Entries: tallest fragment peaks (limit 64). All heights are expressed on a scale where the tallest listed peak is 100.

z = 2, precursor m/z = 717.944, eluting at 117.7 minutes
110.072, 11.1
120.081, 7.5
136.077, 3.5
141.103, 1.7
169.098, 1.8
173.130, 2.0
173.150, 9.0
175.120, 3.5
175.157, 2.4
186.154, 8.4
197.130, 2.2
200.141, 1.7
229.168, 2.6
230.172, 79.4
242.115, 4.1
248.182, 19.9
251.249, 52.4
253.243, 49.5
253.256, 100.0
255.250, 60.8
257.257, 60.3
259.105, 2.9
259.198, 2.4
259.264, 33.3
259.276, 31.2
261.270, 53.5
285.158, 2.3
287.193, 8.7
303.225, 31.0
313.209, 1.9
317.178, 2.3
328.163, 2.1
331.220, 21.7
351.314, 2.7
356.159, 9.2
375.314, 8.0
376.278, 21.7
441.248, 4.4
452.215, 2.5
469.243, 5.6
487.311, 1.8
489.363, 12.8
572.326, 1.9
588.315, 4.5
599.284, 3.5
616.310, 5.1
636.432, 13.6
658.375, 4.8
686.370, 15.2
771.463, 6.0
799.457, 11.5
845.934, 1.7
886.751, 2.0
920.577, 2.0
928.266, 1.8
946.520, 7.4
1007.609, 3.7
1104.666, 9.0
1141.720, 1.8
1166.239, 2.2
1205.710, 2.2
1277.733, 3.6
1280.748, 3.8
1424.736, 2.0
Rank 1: [TMT6plex]-TPSGNLFIK[TMT6plex]
Reliability: high
PTMs: a TMT 6/10/11-plex tag on the N-terminus and a TMT 6/10/11-plex tag on K9
Formula: C61[13C]8H113N13[15N]2O17
Theoretical neutral mass: 1433.8648 Da
Intensity explained: 29%
Taxon: Mytilus galloprovincialis
Neutral mass: 1433.873 Da
Fragment ions:
110.072, 11.1 = none
120.081, 7.5 = immonium F
136.077, 3.5 = none
141.103, 1.7 = none
169.098, 1.8 = none
173.130, 2.0 = none
173.150, 9.0 = none
175.120, 3.5 = none
175.157, 2.4 = none
186.154, 8.4 = none
197.130, 2.2 = none
200.141, 1.7 = none
229.168, 2.6 = none
230.172, 79.4 = whole tag
242.115, 4.1 = none
248.182, 19.9 = none
251.249, 52.4 = none
253.243, 49.5 = none
253.256, 100.0 = none
255.250, 60.8 = none
257.257, 60.3 = none
259.105, 2.9 = none
259.198, 2.4 = none
259.264, 33.3 = none
259.276, 31.2 = none
261.270, 53.5 = none
285.158, 2.3 = none
287.193, 8.7 = none
303.225, 31.0 = a1
313.209, 1.9 = none
317.178, 2.3 = none
328.163, 2.1 = none
331.220, 21.7 = b1
351.314, 2.7 = none
356.159, 9.2 = none
375.314, 8.0 = none
376.278, 21.7 = y1
441.248, 4.4 = none
452.215, 2.5 = none
469.243, 5.6 = none
487.311, 1.8 = a3
489.363, 12.8 = y2
572.326, 1.9 = b4
588.315, 4.5 = none
599.284, 3.5 = none
616.310, 5.1 = none
636.432, 13.6 = y3
658.375, 4.8 = a5
686.370, 15.2 = b5
771.463, 6.0 = a6
799.457, 11.5 = b6
845.934, 1.7 = none
886.751, 2.0 = none
920.577, 2.0 = y6
928.266, 1.8 = none
946.520, 7.4 = b7
1007.609, 3.7 = y7
1104.666, 9.0 = y8
1141.720, 1.8 = none
1166.239, 2.2 = none
1205.710, 2.2 = none
1277.733, 3.6 = none
1280.748, 3.8 = none
1424.736, 2.0 = none

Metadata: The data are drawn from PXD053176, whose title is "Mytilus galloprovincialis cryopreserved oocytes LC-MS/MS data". The sample was taken from Mytilus galloprovincialis. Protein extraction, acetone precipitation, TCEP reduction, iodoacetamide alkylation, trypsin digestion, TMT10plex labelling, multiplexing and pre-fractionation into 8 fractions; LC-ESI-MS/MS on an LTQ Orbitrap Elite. The sample: material: oocytes; multiplexed conditions: seawater control, DMSO 1.5 M, ethylene glycol 1.5 M, each cryoprotectant with flash freezing or monitored slow freezing; fraction: 8. The proteins were cleaved with trypsin. Instrument of acquisition: LTQ Orbitrap Elite.